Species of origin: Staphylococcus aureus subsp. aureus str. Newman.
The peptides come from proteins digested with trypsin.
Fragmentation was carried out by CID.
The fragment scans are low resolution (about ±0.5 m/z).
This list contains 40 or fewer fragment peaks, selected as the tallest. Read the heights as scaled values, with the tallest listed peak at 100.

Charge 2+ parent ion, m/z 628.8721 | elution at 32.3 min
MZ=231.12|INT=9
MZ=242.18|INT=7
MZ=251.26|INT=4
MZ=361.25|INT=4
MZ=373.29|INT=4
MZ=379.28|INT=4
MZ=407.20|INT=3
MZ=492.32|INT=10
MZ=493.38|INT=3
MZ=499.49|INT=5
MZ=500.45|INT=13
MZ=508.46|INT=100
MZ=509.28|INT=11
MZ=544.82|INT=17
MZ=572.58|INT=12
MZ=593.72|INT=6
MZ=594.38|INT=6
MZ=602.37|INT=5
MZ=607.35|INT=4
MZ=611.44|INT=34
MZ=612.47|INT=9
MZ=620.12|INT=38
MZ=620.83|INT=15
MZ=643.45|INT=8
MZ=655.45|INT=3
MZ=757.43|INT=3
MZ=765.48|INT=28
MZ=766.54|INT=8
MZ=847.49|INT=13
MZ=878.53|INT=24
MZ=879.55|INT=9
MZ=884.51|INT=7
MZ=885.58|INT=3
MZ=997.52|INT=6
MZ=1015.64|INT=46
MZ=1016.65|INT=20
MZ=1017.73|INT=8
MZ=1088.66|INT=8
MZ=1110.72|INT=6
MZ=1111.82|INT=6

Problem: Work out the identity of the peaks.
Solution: 373.29 -> y3+; 602.37 -> y5+; 765.48 -> y6+; 878.53 -> y7+; 1015.64 -> y8+; 508.46 -> y8++; 572.58 -> y9++; 379.28 -> b3+; 492.32 -> b4+; 655.45 -> b5+; 884.51 -> b7+; 1110.72 -> b9+; 361.25 -> b3-H2O+; 620.12 -> precursor-H2O++; 620.83 -> precursor-NH3++; 493.38 -> b4+ isotope; 766.54 -> y6+ isotope; 879.55 -> y7+ isotope; 885.58 -> b7+ isotope; 1016.65 -> y8+ isotope

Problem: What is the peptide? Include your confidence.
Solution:
- IKHIYNDILK, 0.99